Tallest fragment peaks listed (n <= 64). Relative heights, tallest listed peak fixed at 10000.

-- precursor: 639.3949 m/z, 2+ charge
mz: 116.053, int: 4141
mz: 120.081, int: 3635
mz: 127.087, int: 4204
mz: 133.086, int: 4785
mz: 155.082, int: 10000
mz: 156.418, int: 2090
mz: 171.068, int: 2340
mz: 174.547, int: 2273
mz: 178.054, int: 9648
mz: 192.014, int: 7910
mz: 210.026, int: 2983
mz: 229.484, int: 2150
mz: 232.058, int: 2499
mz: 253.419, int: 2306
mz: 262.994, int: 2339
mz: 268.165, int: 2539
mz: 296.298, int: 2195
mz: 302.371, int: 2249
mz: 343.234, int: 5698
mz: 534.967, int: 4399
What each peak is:
ion	m/z
a2	127.087
b2	155.082
b3	268.165
y3	343.234
Peptide call: GPLEALVAALPVK, probable, 90%
Molecular formula: C60H104N14O16; Calculated monoisotopic mass: 1276.7755 Da; Intensity explained: 28%; Cleavages seen: 3 of 12; Neutral mass: 1276.775 Da; Residues the ladder does not order: G1-P2, E4-L10, P11-K13

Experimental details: Enzymatic digestion was performed using trypsin. MS instrument: Orbitrap Fusion. The software merged each recognised isotope cluster into one peak at charge 1.